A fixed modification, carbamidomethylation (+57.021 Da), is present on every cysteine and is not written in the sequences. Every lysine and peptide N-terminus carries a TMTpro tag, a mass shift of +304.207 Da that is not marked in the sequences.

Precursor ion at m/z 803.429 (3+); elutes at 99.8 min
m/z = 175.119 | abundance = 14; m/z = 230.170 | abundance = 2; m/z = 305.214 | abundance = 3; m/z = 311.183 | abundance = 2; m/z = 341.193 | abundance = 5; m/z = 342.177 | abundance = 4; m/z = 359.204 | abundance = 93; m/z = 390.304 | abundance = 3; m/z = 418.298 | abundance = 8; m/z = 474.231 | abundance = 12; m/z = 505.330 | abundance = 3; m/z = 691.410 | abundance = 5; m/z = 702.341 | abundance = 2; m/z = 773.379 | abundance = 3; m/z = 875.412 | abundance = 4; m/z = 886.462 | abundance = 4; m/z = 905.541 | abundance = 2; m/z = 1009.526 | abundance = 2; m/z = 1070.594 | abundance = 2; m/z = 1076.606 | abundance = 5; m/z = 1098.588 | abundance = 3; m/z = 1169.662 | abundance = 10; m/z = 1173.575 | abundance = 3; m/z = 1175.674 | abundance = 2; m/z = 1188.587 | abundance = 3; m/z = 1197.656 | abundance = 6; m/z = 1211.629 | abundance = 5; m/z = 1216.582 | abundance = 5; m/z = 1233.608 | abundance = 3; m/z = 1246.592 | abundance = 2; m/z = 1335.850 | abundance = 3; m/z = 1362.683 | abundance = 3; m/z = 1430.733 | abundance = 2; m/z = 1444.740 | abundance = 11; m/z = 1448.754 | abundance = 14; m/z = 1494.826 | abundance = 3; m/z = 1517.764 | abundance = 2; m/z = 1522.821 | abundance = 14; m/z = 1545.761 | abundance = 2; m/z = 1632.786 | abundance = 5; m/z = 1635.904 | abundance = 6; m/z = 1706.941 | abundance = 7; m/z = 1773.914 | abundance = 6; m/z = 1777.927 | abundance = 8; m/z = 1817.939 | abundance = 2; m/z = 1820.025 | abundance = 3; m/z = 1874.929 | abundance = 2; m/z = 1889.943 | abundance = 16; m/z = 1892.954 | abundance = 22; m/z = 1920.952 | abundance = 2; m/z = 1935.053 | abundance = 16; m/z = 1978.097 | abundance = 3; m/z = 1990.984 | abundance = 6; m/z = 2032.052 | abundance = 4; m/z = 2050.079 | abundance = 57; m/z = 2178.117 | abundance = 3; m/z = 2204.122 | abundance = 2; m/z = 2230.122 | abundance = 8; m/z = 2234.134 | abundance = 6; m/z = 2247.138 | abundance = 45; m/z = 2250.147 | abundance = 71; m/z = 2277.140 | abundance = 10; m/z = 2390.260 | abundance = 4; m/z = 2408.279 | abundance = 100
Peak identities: 175.119 y1 | 305.214 intact tag | 341.193 y3-H2O | 342.177 y3-NH3 | 359.204 y3 | 390.304 a1 | 418.298 b1 | 474.231 y4 | 505.330 b2 | 691.410 b3 | 702.341 y6 | 773.379 y7 | 886.462 y8 | 905.541 b5 | 1076.606 b7 | 1175.674 b8 | 1216.582 y11-NH3 | 1233.608 y11 | 1494.826 a11 | 1522.821 b11 | 1635.904 b12 | 1706.941 b13 | 1820.025 b14 | 1935.053 b15 | 1990.984 y18 | 2032.052 b16-H2O | 2050.079 b16 | 2408.279 prec
Sequence: ISWLTNGVPVEIALDDPSR and a sodium ion in place of a proton (+21.982 Da), position not fixed by the fragments [0.90]
Precursor neutral mass: 2407.265 Da

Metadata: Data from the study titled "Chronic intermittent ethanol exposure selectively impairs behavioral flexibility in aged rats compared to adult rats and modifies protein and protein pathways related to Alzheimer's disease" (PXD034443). The sample was sourced from Rattus norvegicus. Sample conditions: material: hippocampus; time: aged (70 weeks old at start); tmt mix: ethanol gavage and water gavage rats; fraction: 10. Proteins were digested with trypsin. Source instrument: Q Exactive HF.